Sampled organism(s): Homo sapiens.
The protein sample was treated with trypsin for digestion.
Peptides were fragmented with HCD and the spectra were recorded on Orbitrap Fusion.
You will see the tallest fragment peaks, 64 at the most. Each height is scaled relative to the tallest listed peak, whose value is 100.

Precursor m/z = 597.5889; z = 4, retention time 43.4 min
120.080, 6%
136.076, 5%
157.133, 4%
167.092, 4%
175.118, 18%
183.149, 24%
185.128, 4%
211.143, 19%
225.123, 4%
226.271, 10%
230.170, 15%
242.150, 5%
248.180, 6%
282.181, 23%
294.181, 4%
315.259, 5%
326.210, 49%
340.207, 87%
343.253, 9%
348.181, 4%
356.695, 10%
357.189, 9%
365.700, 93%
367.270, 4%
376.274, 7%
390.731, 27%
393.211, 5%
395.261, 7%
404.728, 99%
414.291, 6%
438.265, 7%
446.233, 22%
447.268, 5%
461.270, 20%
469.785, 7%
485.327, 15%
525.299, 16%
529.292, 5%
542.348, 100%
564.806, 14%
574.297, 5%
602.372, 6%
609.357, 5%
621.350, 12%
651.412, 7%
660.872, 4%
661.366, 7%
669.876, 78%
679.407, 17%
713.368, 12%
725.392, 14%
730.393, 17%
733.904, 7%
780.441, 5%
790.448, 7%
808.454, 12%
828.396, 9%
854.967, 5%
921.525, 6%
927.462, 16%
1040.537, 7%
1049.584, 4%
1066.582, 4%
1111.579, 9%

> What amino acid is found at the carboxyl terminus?
Arginine (R).

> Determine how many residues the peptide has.
The peptide is 20 residues long.

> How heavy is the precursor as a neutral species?
The calculation (m/z − 1.00728) × 4 returns 2386.326 Da.

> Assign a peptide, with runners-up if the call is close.
[TMT6plex]-LAAGHELQPLAIVDQRPSSR
Estimated confidence: 99%
Close rivals: -

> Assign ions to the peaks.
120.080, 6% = ?
136.076, 5% = ?
157.133, 4% = int. LA-CO
167.092, 4% = ?
175.118, 18% = y1
183.149, 24% = int. PL-CO
185.128, 4% = int. LA
211.143, 19% = int. PL
225.123, 4% = ?
226.271, 10% = ?
230.170, 15% = cleaved tag
242.150, 5% = int. LQ
248.180, 6% = ?
282.181, 23% = int. PLA
294.181, 4% = ?
315.259, 5% = a1
326.210, 49% = ?
340.207, 87% = b5 2+
343.253, 9% = b1
348.181, 4% = ?
356.695, 10% = y6-H2O 2+
357.189, 9% = y6-NH3 2+
365.700, 93% = y6 2+
367.270, 4% = ?
376.274, 7% = ?
390.731, 27% = ?
393.211, 5% = ?
395.261, 7% = int. PLAI
404.728, 99% = b6 2+
414.291, 6% = b2
438.265, 7% = ?
446.233, 22% = y4
447.268, 5% = ?
461.270, 20% = b7 2+
469.785, 7% = ?
485.327, 15% = b3
525.299, 16% = b8 2+
529.292, 5% = y9 2+
542.348, 100% = b4
564.806, 14% = y10 2+
574.297, 5% = ?
602.372, 6% = ?
609.357, 5% = int. PLAIVD
621.350, 12% = y11 2+
651.412, 7% = a5
660.872, 4% = y12-H2O 2+
661.366, 7% = y12-NH3 2+
669.876, 78% = y12 2+
679.407, 17% = b5
713.368, 12% = y6-NH3
725.392, 14% = y13-NH3 2+
730.393, 17% = y6
733.904, 7% = y13 2+
780.441, 5% = ?
790.448, 7% = y14 2+
808.454, 12% = b6
828.396, 9% = y7-NH3
854.967, 5% = y15 2+
921.525, 6% = b7
927.462, 16% = y8-NH3
1040.537, 7% = y9-NH3
1049.584, 4% = b8
1066.582, 4% = ?
1111.579, 9% = y10-NH3

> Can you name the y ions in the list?
y1, y4, y6, y9, y10, y11, y12, y13, y14 and y15.

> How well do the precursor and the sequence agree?
theoretical_mz=597.5894; error=-0.8 ppm.

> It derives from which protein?
Gap junction alpha-1 protein (GJA1, P17302), residues 347 to 366.

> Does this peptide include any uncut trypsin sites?
Missed sites: 0.